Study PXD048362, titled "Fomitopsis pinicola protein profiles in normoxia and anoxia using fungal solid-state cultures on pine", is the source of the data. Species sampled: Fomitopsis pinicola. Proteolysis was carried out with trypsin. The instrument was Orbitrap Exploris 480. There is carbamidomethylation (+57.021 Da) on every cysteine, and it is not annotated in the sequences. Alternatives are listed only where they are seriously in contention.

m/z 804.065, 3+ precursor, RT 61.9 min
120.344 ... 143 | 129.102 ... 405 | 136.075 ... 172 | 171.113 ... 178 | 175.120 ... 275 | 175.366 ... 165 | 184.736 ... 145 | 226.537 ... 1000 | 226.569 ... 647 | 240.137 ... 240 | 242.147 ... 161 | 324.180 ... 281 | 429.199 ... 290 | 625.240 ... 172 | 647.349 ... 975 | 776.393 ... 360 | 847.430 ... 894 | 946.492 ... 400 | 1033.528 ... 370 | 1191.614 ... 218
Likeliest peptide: LGEELQYEKESASVAEPEFVR, good, 90%
PTMs: none | Formula: C106H164N26O38 | Residues the ladder does not order: L1-G2, L5-E10, S11-A12, P17-V20
Peaks accounted for: 647.349: y(5), 847.430: y(7), 946.492: y(8), 1033.528: y(9), 776.393: y(6), 429.199: b(4), 324.180: y(5)^2, 175.120: y(1), 1191.614: y(11), 171.113: b(2), 136.075: Imm-Y